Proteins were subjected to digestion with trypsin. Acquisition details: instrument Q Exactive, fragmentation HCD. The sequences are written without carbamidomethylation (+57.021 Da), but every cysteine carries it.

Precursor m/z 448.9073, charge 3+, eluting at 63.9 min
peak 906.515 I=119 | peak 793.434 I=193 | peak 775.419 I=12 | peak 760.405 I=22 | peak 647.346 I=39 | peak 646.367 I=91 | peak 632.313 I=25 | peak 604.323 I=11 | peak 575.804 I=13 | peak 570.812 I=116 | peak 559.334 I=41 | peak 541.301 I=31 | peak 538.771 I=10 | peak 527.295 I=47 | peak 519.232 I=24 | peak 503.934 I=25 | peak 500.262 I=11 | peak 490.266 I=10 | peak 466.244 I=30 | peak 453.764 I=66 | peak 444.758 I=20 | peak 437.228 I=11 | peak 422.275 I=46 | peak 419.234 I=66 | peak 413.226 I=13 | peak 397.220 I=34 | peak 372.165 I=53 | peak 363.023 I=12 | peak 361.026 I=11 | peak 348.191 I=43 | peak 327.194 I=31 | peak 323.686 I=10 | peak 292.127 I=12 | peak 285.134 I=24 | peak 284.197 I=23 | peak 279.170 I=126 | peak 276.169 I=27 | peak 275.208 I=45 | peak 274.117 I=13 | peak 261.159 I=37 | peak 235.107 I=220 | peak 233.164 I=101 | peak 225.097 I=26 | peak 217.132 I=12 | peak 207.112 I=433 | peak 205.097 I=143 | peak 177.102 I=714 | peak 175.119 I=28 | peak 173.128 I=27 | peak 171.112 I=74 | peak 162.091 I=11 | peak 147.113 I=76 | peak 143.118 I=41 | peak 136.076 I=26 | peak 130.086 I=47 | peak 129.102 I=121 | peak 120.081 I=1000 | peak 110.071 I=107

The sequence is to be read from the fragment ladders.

Precursor neutral mass is 1343.700 Da (m/z 448.9073, charge state 3+).

y ladder from the C-terminus, baseline water + proton = 19.018:
y1 147.113: +128.095 = K
y2 275.208: +128.095 = K
y3 422.275: +147.067 = F
y4 559.334: +137.059 = H
y5 646.367: +87.033 = S
y6 793.434: +147.067 = F
y7 906.515: +113.081 = L/I
Step from the last y ion to MH+: 438.19 = a gap, left open

b series from the N-terminal end, starting value H+ (1.007):
b2 205.097: +204.090 = possibly F + G
b3 292.127: +87.030 = S

Given the precursor mass, the b ion at 292.127 and the y ion at 906.515 break bonds that are 147.07 apart: F

These singly charged ions give only part of the sequence: [204.090 Da]SFLFSHFKK. Read L as L or I.

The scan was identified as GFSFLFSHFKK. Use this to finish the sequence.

GF weighs 204.090, for the gap of 204.090.
The peptide's calculated mass is 1343.703 Da.

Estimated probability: 99%
Explained peaks: 110.071: immonium H; 120.081: immonium F; 129.102: y1-H2O; 130.086: y1-NH3; 147.113: y1; 177.102: a2; 205.097: b2; 207.112: int. FS-CO; 225.097: int. SH; 233.164: int. FL-CO; 235.107: int. FS; 261.159: int. FL; 274.117: b3-H2O; 275.208: y2; 276.169: int. FK; 285.134: int. HF; 292.127: b3; 323.686: y5(2+); 348.191: int. SFL; 372.165: int. FSH; 397.220: y6(2+); 413.226: int. HFK; 422.275: y3; 444.758: y7-H2O(2+); 453.764: y7(2+); 500.262: int. SHFK; 519.232: int. FSHF; 527.295: y8(2+); 559.334: y4; 570.812: y9(2+); 646.367: y5; 775.419: y6-H2O; 793.434: y6; 906.515: y7